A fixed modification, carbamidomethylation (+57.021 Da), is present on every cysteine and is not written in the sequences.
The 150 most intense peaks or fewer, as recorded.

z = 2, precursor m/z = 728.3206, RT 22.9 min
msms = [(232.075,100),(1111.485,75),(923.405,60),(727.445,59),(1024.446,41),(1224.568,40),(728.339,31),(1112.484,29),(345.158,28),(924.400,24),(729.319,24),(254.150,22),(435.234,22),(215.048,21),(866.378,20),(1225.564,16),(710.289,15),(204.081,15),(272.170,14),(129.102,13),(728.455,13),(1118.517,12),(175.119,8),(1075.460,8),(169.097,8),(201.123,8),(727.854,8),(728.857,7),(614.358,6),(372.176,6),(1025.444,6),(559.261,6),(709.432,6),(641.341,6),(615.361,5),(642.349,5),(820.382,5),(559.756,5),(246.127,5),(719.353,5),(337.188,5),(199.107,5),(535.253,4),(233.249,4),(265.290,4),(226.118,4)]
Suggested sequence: ACLSTGGVCDYPR, probability 0.99
Mods: only the fixed ones; Error: -1.1 ppm; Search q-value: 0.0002; Measured neutral mass: 1454.627 Da; Residues the ladder does not order: A1-C2, G7-V8, C9-D10
Assignments: 175.12 -> y1; 201.12 -> internal-LS; 204.08 -> a2; 232.08 -> b2; 272.17 -> y2; 345.16 -> b3; 435.23 -> y3; 710.29 -> y5; 866.38 -> y7; 923.41 -> y8; 1024.45 -> y9; 1025.44 -> y9 isotope; 1111.49 -> y10; 1112.48 -> y10 isotope; 1224.57 -> y11; 1225.56 -> y11 isotope

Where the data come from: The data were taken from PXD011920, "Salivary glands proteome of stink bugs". Salivary glands of four mature females per species dissected, sonicated in extraction buffer, centrifuged; reduced, alkylated, 2D Clean-Up Kit, in-solution trypsin digestion; nanoLC-ESI Q Exactive Plus, positive mode. Conditions of this sample: material: salivary glands (mature females); extract: soluble protein, trypsin digest. The peptides result from digestion with trypsin. Measurements were performed with Q Exactive Plus as the instrument.